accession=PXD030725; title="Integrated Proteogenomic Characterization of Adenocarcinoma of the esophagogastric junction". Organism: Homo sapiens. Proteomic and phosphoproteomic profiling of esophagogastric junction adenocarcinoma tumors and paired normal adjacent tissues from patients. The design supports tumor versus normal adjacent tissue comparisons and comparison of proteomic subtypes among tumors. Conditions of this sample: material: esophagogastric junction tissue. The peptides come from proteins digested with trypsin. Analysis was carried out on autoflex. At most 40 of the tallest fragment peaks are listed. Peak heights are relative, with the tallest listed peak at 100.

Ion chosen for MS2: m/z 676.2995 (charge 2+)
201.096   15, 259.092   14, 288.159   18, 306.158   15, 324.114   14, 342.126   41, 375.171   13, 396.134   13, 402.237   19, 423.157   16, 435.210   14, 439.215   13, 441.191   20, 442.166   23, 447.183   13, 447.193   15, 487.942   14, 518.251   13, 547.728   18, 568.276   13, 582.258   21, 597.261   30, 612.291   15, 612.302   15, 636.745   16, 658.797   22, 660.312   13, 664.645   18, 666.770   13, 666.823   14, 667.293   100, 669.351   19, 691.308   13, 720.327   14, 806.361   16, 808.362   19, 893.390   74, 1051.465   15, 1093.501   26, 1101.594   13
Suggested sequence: EETVSSHFEMR 99%
Mods: none
Error: -2.2 ppm
Matched intensity: 39%
Bonds covered: 4 of 10
Protein's organism: Homo sapiens
Observed mass: 1350.584 Da
Order not fixed by the main ion series: T3-V4, S6-E9, M10-R11
Marked peaks: 259.09 is b2, 306.16 is y2, 342.13 is b3-H2O, 441.19 is b4-H2O, 447.19 is y7^2+, 667.29 is p-H2O^2+, 806.36 is y6, 893.39 is y7, 1093.50 is y9